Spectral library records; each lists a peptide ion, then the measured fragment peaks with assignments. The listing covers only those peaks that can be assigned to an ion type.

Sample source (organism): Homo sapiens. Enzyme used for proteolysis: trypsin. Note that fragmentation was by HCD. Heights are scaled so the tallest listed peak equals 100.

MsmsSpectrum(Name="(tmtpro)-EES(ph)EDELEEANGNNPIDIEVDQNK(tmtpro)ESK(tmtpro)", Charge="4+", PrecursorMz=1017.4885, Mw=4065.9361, mz=np.array([305.214, 326.171, 434.256, 451.320, 538.351, 728.916, 761.363, 778.450, 842.972, 876.390, 899.513, 957.027, 974.366, 1005.431, 1062.094, 1062.597, 1103.408, 1118.516, 1216.494, 1376.602]), int=np.array([22, 36, 25, 46, 25, 28, 23, 30, 38, 44, 31, 45, 27, 65, 64, 100, 77, 30, 30, 21]), ann=["tag ion", "int PID", "b1", "y1", "y2", "y7(2+)", "b4-H3PO4", "y8(2+)", "y9(2+)", "b5-H3PO4", "y10(2+)", "y11(2+)", "b5", "b6-H3PO4", "y13(2+)", "y13(2+) iso1", "b6", "b7-H3PO4", "b7", "b9-H3PO4"])
Est. probability: 0.99

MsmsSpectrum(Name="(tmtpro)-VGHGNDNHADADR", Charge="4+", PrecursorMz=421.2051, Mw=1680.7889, mz=np.array([158.092, 159.076, 167.093, 172.071, 175.119, 187.071, 195.088, 252.109, 273.119, 299.685, 305.214, 328.196, 342.657, 361.183, 376.287, 385.217, 399.678, 404.282, 416.948, 442.730, 461.303, 476.209, 499.751, 534.209, 542.722, 547.246, 598.363, 684.305]), int=np.array([17, 8, 18, 9, 83, 11, 24, 10, 15, 19, 23, 9, 17, 63, 18, 14, 7, 31, 9, 39, 100, 68, 42, 15, 18, 85, 9, 11]), ann=["y1-NH3", "int AD-CO", "int GH-CO", "int GN", "y1", "int AD", "int GH", "int NH", "y2-NH3", "b3(2+)", "tag ion", "b4(2+)", "y6(2+)", "y3", "a1", "b5(2+)", "y7(2+)", "b1", "precursor-NH3(4+)", "b6(2+)", "b2", "y4", "b7(2+)", "y10-NH3(2+)", "y10(2+)", "y5", "b3", "y6"])
Est. probability: 0.99

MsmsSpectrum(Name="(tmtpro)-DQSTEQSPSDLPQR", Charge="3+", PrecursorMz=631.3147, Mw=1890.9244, mz=np.array([158.092, 171.076, 175.119, 189.087, 300.119, 305.213, 383.203, 400.230, 406.716, 420.241, 513.313, 548.299, 617.321, 635.331, 715.371, 718.368, 736.379, 812.424, 865.421, 899.456]), int=np.array([27, 28, 91, 24, 39, 20, 35, 58, 23, 54, 83, 44, 22, 38, 64, 26, 29, 100, 27, 38]), ann=["y1-NH3", "int ST-H2O", "y1", "int ST", "int PSD", "tag ion", "y3-NH3", "y3", "y7(2+)", "b1", "y4", "b2", "b3-H2O", "b3", "y6", "b4-H2O", "b4", "y7", "b5", "y8"])
Est. probability: 0.99

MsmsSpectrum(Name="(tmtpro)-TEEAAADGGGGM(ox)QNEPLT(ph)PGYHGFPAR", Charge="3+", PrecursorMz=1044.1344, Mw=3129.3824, mz=np.array([175.119, 305.214, 326.182, 343.209, 501.250, 535.304, 542.769, 547.297, 664.346, 684.356, 735.383, 806.420, 877.457, 904.440, 992.483, 1001.493, 1084.530, 1085.532, 1106.526, 1220.570, 1221.573, 1294.665, 1295.669]), int=np.array([44, 17, 19, 43, 28, 16, 22, 48, 40, 37, 52, 49, 34, 16, 45, 100, 21, 23, 16, 15, 16, 39, 50]), ann=["y1", "tag ion", "y3-NH3", "y3", "y9(2+)", "b2", "y10-H3PO4(2+)", "y5", "b3", "y6", "b4", "b5", "b6", "y8", "b7", "y9", "y10-H3PO4", "y10-H3PO4 iso1", "b9", "b11", "b11 iso1", "y12-H3PO4", "y12-H3PO4 iso1"])
Est. probability: 0.99